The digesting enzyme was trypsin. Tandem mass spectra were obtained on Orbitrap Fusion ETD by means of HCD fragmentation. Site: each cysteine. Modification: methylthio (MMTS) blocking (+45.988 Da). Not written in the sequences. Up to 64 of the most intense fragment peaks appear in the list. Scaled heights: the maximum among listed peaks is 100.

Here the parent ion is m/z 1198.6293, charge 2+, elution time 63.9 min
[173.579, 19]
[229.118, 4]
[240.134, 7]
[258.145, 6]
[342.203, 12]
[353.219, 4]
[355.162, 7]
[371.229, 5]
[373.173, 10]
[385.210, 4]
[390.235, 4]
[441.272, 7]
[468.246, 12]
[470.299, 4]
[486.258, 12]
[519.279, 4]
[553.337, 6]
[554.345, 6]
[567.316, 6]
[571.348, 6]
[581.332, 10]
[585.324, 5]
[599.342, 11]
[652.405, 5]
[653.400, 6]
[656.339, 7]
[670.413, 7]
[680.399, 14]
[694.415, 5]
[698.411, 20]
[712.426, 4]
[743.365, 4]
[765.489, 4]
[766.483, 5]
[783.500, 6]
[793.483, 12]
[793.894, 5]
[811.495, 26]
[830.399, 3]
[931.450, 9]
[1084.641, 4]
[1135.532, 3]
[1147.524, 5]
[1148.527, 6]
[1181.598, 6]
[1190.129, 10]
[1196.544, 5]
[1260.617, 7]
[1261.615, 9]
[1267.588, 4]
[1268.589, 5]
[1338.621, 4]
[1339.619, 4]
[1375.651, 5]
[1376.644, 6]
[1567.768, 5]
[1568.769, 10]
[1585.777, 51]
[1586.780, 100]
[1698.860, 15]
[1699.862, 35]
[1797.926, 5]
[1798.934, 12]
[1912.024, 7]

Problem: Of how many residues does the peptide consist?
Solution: 22 amino acid residues.

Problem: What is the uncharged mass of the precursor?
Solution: 2395.244 Da = 2 × (m/z − 1.00728).

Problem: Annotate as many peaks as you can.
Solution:
- 390.235: y4
- 519.279: y5 +E
- 656.339: y6 +H
- 743.365: y7 +S
- 830.399: y8 +S
- 931.450: y9 +T
- 1147.524: y11 +TD
- 1260.617: y12 +L
- 1375.651: y13 +D
- 1585.777: y15 +PL
- 1698.860: y16 +L
- 1797.926: y17 +V
- 258.145: b2 +EK
- 373.173: b3 +D
- 486.258: b4 +I
- 599.342: b5 +L
- 698.411: b6 +V
- 811.495: b7 +L
- 1567.768: y15-H2O
- 240.134: b2-H2O
- 355.162: b3-H2O
- 468.246: b4-H2O
- 581.332: b5-H2O
- 680.399: b6-H2O
- 793.483: b7-H2O
- 571.348: a5
- 670.413: a6
- 783.500: a7
- 1190.129: parent-NH3++
- 229.118: DI internal
- 342.203: DIL internal
- 441.272: DILV internal
- 470.299: KDIL internal
- 1148.527: y11 isotope
- 1261.615: y12 isotope
- 1376.644: y13 isotope

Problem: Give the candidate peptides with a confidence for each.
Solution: EKDILVLPLDLTDTSSHEAATK (near certain)

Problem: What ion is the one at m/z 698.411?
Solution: The peak at m/z 698.411 is b6: the first 6 residues (EKDILV), charge 1+.

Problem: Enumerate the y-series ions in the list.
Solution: y4, y5, y6, y7, y8, y9, y11, y12, y13, y15, y16 and y17.

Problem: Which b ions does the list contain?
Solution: b2, b3, b4, b5, b6 and b7.

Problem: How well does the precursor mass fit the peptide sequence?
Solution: Using the theoretical m/z of 1198.6314, one obtains an error of -1.7 ppm.